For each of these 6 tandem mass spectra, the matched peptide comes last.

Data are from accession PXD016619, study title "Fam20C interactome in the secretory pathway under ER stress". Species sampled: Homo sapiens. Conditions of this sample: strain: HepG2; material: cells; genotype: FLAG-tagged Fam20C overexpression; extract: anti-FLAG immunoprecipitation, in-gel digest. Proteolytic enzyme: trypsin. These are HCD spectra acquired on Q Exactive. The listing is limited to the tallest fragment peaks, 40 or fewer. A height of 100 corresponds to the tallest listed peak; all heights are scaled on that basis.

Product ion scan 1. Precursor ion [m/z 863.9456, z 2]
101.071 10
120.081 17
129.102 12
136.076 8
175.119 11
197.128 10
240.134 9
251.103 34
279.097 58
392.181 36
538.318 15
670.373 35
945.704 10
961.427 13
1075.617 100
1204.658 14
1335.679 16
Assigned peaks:
175.119  y1
1075.617  y9
538.318  y9(2+)
1204.658  y10
279.097  b2
392.181  b3
251.103  a2
120.081  imm. F
136.076  imm. Y
Likeliest peptide: DYIMEPSIFNTLKR
Estimated confidence: 90%

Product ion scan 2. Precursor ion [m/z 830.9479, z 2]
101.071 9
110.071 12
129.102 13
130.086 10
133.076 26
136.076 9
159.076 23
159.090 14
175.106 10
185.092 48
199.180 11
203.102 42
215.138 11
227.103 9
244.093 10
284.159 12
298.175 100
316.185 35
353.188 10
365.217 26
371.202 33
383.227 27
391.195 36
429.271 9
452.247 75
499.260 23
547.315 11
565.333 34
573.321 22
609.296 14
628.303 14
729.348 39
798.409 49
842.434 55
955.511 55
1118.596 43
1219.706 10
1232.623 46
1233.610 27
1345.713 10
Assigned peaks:
371.202  y3
499.260  y4
628.303  y5
729.348  y6
842.434  y7
955.511  y8
1232.623  y10
1345.713  y11
203.102  b2
316.185  b3
429.271  b4
129.102  y1-18
130.086  y1-17
353.188  y3-18
185.092  b2-18
298.175  b3-18
175.106  a2
215.138  int. TL
391.195  int. LNY
101.071  imm. Q
110.071  imm. H
136.076  imm. Y
Likeliest peptide: TTLLNYILTEQHSK
Estimated confidence: 99%

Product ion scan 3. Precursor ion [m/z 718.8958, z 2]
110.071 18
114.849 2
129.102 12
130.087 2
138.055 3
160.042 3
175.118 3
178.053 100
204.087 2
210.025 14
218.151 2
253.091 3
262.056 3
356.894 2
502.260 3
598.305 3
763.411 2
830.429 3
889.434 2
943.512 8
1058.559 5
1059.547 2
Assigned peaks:
175.118  y1
502.260  y4
830.429  y7
943.512  y8
1058.559  y9
598.305  y10(2+)
110.071  imm. H
Likeliest peptide: LKHDITQVPETR
Estimated confidence: 99%

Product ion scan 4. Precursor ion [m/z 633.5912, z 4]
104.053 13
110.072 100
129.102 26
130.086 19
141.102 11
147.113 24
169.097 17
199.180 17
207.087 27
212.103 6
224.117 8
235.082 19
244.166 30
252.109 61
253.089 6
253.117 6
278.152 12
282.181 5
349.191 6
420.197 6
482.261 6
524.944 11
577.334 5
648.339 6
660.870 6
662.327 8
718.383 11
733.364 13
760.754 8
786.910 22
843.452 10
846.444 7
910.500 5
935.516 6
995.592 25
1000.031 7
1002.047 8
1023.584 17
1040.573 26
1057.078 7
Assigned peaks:
147.113  y1
278.152  y2
349.191  y3
660.870  y12(2+)
718.383  y13(2+)
786.910  y14(2+)
524.944  y14(3+)
843.452  y15(2+)
935.516  y17(2+)
1000.031  y18(2+)
760.754  y21(3+)
252.109  b2
420.197  b4
662.327  b6
733.364  b7
846.444  b8
129.102  y1-18
130.086  y1-17
235.082  b2-17
224.117  a2
141.102  int. PA-28
169.097  int. PA
212.103  int. NP
282.181  int. PAI
482.261  int. PAIEA
104.053  imm. M
110.072  imm. H
Likeliest peptide: HNPAIEALLHDLSSQRITSVAMK
Estimated confidence: 99%

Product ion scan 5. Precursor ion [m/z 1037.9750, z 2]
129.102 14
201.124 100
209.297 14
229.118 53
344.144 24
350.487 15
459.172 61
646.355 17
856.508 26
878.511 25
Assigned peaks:
646.355  y5
229.118  b2
344.144  b3
459.172  b4
129.102  y1-18
201.124  a2
Likeliest peptide: DLDDIEDENEQLKQENK
Estimated confidence: 90%

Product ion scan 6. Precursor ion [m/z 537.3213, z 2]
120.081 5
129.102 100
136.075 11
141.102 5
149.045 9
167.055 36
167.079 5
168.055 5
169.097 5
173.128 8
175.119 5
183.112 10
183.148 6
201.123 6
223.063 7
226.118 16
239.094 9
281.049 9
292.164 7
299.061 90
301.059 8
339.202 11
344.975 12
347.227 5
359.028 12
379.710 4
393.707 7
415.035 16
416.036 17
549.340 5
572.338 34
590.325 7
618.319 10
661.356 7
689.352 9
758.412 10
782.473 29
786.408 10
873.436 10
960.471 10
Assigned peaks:
347.227  y3
572.338  y5
782.473  y7
292.164  b2
129.102  y1-18
136.075  imm. Y
Likeliest peptide: YKPLPQISK
Estimated confidence: 90%